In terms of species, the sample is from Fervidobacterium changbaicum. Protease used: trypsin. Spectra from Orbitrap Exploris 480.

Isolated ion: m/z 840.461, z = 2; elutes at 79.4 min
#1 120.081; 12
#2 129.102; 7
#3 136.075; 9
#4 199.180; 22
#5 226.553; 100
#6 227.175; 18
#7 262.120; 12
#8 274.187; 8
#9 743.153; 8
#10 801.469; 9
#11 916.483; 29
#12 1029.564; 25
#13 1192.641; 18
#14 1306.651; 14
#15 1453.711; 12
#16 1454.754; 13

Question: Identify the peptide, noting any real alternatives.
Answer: IIFNYIDQNTAIVR (secure, 99%)

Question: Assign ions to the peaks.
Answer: immonium F = 120.081; immonium Y = 136.075; a2 = 199.180; b2 = 227.175; FN internal = 262.120; y2 = 274.187; y7 = 801.469; y8 = 916.483; y9 = 1029.564; y10 = 1192.641; y11 = 1306.651

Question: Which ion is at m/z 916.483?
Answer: m/z: 916.483 | Ion: y8 | Description: the last 8 residues (DQNTAIVR), charge 1+

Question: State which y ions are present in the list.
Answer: y2, y7, y8, y9, y10 and y11.